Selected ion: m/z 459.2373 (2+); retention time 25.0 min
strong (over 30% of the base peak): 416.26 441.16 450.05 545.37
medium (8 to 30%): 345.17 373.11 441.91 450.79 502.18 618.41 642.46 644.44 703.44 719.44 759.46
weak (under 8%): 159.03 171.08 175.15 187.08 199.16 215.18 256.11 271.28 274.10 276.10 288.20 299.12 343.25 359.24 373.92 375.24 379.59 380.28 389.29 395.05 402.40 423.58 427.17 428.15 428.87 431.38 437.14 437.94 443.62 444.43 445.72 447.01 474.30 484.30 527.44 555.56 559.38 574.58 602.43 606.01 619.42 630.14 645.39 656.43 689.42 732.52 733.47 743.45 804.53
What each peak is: 175.15 y1 +R, 288.20 y2 +L, 359.24 y3 +A, 416.26 y4 +G, 545.37 y5 +E, 644.44 y6 +V, 759.46 y7 +D, 159.03 b2 +AS, 274.10 b3 +D, 373.11 b4 +V, 502.18 b5 +E, 743.45 b8 +GAL, 256.11 b3-H2O, 484.30 b5-H2O, 345.17 a4, 450.05 parent-H2O++, 373.92 b4 iso1, 645.39 y6 iso1
Best match: ASDVEGALR, 0.99
Modified residues: none
Monoisotopic mass: 916.4614 Da
Error: -1.5 ppm
Share of listed intensity explained: 53%
Bond coverage: 7 of 8
Precursor neutral mass: 916.460 Da
Order taken from the database: A1-S2

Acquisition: Recorded for this sample: organism: groundwater microbial community; material: filtered groundwater biomass; setting: high-CO2 cold-water geyser groundwater; extract: SDS protein extract, in-gel tryptic digest. Cleavage enzyme: trypsin. Instrument: LTQ Orbitrap Elite (fragmentation by CID). Fragments were measured at unit resolution, so match them within 0.5 m/z.